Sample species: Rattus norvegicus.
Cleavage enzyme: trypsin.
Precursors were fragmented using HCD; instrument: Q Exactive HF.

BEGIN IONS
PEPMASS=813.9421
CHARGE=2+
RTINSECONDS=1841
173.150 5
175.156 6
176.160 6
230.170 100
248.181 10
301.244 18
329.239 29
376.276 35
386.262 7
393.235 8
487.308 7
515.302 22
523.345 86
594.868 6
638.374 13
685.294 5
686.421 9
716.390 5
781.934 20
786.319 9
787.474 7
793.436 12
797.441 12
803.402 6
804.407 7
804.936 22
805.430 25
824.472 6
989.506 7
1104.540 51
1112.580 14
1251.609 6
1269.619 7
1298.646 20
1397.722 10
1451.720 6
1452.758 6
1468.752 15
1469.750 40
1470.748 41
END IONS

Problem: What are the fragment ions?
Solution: {"whole tag": 230.170, "y2": 523.345, "b10": 1104.540, "y1": 376.276, "b1": 329.239, "precursor-NH3^2": 805.430, "precursor-H2O^2": 804.936, "b3": 515.302, "y11": 1298.646, "a1": 301.244, "y9": 1112.580, "y3": 638.374, "b2": 386.262, "b9": 989.506, "a3": 487.308, "b11": 1251.609, "y5": 824.472}

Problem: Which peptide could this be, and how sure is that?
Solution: (+229.16)-VGEGGSSSVDFK(+229.16) (99%)

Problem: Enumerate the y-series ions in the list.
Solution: y1, y2, y3, y5, y9 and y11.

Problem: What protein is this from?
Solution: E3 ubiquitin-protein ligase HUWE1 (Huwe1, P51593), residues 3637 to 3648; it is shared, with other genes numbering 1.

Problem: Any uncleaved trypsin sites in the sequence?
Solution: No, none.